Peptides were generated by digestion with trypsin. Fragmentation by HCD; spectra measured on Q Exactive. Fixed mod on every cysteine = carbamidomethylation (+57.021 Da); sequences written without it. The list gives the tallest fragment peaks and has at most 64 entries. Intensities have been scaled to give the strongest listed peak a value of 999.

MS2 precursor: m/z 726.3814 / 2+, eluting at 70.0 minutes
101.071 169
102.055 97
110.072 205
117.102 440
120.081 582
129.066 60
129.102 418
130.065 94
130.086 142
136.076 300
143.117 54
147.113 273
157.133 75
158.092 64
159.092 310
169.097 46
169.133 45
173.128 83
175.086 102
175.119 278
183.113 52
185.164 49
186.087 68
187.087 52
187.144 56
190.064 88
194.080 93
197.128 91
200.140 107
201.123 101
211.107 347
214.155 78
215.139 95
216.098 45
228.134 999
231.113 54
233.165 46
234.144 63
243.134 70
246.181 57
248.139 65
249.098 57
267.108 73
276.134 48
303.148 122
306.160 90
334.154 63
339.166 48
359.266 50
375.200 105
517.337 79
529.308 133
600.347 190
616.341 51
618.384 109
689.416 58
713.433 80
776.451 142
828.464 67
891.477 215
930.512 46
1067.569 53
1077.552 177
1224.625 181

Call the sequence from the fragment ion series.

The uncharged mass of the precursor at m/z 726.3814 (2+) is 1450.748 Da.

y series, C-terminal residue first, counted from water plus a proton (19.018):
y1 147.113: +128.095 = K
y2 246.181: +99.068 = V
y3 359.266: +113.085 = L/I
y5 517.337: +158.071 = a gap that may be A + S, or G + T (this step gives no order)
y6 618.384: +101.047 = T
y7 689.416: +71.032 = A
y8 776.451: +87.035 = S
y9 891.477: +115.026 = D
y10 1077.552: +186.075 = W
y11 1224.625: +147.073 = F
The gap from the last y ion to the whole peptide (MH+) is 227.13, which corresponds to a gap that may be A + R, or L/I + N, or Q + V (this step gives no order)

b ions read from the N-terminal end; the starting point is a proton (1.007):
b2 228.134: +227.127 = a gap that may be A + R, or L/I + N, or Q + V (this step gives no order)
b3 375.200: +147.066 = F

Result: (227.127 Da)FWDSAT(158.071 Da)LVK, incomplete where a mass is shown. Mass does not tell L from I, so L stands for either.

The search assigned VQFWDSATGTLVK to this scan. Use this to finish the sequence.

VQ accounts for the 227.127 gap (calc. 227.127).
GT accounts for the 158.071 gap (calc. 158.069).
Peptide mass: 1450.746 Da (calculated).

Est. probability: 99%
Ions assigned: 147.113 [y_1], 246.181 [y_2], 359.266 [y_3], 517.337 [y_5], 618.384 [y_6], 689.416 [y_7], 776.451 [y_8], 891.477 [y_9], 1077.552 [y_10], 1224.625 [y_11], 228.134 [b_2], 375.200 [b_3], 129.102 [y_1-H2O], 130.086 [y_1-NH3], 211.107 [b_2-NH3], 200.140 [a_2], 187.144 [int(TL-CO)], 197.128 [int(TL-H2O)], 215.139 [int(TL)], 248.139 [int(QF-CO)], 276.134 [int(QF)], 306.160 [int(FW-CO)], 334.154 [int(FW)], 101.071 [imm(Q)], 120.081 [imm(F)], 159.092 [imm(W)]